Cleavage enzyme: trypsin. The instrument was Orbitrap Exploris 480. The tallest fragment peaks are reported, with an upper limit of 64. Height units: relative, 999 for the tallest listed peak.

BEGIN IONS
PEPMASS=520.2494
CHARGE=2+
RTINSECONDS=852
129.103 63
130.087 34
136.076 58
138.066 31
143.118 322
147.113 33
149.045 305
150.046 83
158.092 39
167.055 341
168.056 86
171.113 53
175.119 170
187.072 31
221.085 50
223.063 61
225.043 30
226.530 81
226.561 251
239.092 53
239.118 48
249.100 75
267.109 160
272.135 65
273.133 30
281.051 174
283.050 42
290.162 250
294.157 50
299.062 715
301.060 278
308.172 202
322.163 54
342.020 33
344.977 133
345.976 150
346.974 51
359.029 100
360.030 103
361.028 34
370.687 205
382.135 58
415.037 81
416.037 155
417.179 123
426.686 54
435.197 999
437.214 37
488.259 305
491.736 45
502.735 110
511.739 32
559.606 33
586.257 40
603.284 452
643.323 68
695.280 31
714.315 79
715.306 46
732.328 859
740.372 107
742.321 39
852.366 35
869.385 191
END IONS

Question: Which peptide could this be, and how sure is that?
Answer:
* GIHEDAQNR (prob. 99%)

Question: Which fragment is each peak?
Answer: 175.119 (y1), 488.259 (y4), 603.284 (y5), 732.328 (y6), 869.385 (y7), 435.197 (y7^2), 491.736 (y8^2), 171.113 (b2), 308.172 (b3), 437.214 (b4), 158.092 (y1-NH3), 272.135 (y2-NH3), 586.257 (y5-NH3), 714.315 (y6-H2O), 715.306 (y6-NH3), 852.366 (y7-NH3), 426.686 (y7-NH3^2), 290.162 (b3-H2O), 143.118 (a2), 511.739 (parent-NH3^2), 187.072 (internal DA), 249.100 (internal HE-H2O), 267.109 (internal HE), 382.135 (internal HED)

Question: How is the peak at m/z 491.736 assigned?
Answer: m/z 491.736 is due to y8^2, that is, the last 8 residues (IHEDAQNR), charge 2+.

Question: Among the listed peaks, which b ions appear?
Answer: b2, b3 and b4.

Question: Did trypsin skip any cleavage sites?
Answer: None present.

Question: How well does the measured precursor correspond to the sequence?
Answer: 0.0 ppm, based on a calculated m/z of 520.2494.